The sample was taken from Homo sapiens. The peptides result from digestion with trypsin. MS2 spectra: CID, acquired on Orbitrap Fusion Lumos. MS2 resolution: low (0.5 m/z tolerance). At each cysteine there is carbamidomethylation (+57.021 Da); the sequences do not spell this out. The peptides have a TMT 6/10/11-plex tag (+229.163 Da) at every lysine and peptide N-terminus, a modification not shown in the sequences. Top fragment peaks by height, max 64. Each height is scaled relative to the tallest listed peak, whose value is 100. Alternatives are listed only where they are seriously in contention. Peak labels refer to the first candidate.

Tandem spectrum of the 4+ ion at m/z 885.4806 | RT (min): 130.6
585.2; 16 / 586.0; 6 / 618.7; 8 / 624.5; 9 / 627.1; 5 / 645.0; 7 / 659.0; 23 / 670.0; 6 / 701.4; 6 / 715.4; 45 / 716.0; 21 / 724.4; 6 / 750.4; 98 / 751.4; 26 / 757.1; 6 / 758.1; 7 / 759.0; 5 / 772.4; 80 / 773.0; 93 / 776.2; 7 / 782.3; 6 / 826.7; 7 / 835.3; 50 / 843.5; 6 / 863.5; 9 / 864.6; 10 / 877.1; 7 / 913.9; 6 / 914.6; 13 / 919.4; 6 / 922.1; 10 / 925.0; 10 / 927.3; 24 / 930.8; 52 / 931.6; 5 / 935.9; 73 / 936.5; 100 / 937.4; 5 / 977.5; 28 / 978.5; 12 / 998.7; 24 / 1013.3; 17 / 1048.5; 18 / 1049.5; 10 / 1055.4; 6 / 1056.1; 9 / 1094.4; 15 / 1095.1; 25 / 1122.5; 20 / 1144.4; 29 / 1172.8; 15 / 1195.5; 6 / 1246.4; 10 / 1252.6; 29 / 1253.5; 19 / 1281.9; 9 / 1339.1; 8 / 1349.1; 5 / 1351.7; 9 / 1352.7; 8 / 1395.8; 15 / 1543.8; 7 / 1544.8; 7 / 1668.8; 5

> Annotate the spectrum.
659.0 b7^2 | 715.4 b2 or b8^2 | 750.4 y6 | 751.4 y6+i | 758.1 y13^2 | 772.4 b9^2 | 835.3 y15^2 | 843.5 b3 | 863.5 y7 | 936.5 b12^2 | 977.5 y8 | 978.5 y8+i | 998.7 y18^2 | 1013.3 b14^2 | 1048.5 y9 | 1049.5 y9+i | 1055.4 y19^2 | 1095.1 b15^2 | 1122.5 b26^3 | 1144.4 b16^2 | 1172.8 b17^2 | 1195.5 y10 | 1246.4 b18^2 | 1252.6 y11 | 1253.5 y11+i | 1281.9 b19^2 | 1351.7 y12 | 1352.7 y12+i | 1395.8 b21^2 | 1543.8 b9 | 1544.8 b9+i | 1668.8 y15

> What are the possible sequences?
1. KQQPTQFINPETPGYVGFANLPNQVHR [very strong, 99%]